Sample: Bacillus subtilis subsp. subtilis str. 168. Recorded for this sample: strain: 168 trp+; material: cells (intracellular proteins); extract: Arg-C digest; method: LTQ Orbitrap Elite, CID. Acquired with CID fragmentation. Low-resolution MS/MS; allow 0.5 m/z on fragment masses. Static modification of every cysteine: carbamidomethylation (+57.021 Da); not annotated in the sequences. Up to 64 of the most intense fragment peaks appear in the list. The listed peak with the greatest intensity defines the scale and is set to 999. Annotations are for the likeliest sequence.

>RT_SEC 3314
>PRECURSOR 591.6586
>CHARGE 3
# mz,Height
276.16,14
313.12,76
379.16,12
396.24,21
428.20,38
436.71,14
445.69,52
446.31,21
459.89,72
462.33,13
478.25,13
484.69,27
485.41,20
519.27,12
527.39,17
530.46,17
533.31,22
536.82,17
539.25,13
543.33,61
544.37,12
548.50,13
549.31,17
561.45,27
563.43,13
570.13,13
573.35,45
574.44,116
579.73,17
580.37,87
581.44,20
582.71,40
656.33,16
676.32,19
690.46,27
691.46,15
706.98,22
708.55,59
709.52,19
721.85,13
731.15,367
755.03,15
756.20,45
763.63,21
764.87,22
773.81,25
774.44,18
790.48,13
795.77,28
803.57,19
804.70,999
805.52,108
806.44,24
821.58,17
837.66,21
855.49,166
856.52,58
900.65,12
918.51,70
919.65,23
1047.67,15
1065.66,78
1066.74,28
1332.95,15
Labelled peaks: 804.70 = b14(2+), 731.15 = b13(2+), 855.49 = y7, 580.37 = y5, 1065.66 = b9, 313.12 = y2, 459.89 = b8(2+), 918.51 = b8, 543.33 = b5-18, 708.55 = y6, 856.52 = y7 M+1, 756.20 = y13(2+), 428.20 = y7(2+), 1066.74 = b9 M+1, 561.45 = b5, 690.46 = y6-18, 919.65 = b8 M+1, 533.31 = b9(2+), 837.66 = y14(2+), 581.44 = y5 M+1, 709.52 = y6 M+1, 691.46 = y6-18 M+1, 544.37 = b5-18 M+1
Peptide candidates:
- VYKAVDEIFKPGLFF (0.99)
PTMs: none
Formula: C89H129N17O21
Calculated monoisotopic mass: 1771.9549 Da
Mass error: -0.5 ppm
Backbone bonds with an ion: 8 of 14
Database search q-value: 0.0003
From protein: Phosphoribosylamine--glycine ligase (purD, P12039)
Order not shown by the fragments: K3-V5, D6-I8, P11-L13